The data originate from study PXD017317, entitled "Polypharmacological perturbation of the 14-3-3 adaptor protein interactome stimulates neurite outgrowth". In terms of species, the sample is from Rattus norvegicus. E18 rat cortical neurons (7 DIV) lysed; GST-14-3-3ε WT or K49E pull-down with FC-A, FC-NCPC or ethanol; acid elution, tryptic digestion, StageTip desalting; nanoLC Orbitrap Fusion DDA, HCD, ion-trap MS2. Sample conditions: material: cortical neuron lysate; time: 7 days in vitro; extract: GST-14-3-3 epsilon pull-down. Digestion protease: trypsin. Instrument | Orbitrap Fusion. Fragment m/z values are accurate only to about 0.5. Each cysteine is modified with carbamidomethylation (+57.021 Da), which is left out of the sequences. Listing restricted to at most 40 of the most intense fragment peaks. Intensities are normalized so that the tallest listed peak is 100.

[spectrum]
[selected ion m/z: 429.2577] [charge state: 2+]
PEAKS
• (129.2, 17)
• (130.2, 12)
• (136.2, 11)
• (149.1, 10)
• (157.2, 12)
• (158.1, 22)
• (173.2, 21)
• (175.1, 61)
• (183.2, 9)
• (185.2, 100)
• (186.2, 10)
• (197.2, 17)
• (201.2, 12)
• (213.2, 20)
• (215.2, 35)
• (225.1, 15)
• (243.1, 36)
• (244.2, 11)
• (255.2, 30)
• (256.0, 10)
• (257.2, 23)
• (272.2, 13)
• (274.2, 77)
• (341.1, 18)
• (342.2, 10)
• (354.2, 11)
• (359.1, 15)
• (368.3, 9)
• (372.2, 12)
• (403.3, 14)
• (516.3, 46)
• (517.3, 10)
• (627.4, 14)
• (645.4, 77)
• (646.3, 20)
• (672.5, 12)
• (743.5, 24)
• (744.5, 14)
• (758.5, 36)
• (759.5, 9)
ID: VLELEVR (99%)
PTMs: none; Calculated monoisotopic mass: 856.5018 Da; Matched intensity: 59%; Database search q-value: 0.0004; Precursor neutral mass: 856.501 Da
Annotated peaks:
157.2 → y1-H2O
158.1 → y1-NH3
175.1 → y1
185.2 → a2
213.2 → b2
257.2 → y2-NH3
274.2 → y2
342.2 → b3
403.3 → y3
516.3 → y4
517.3 → y4 13C
627.4 → y5-H2O
645.4 → y5
646.3 → y5 13C
758.5 → y6
759.5 → y6 13C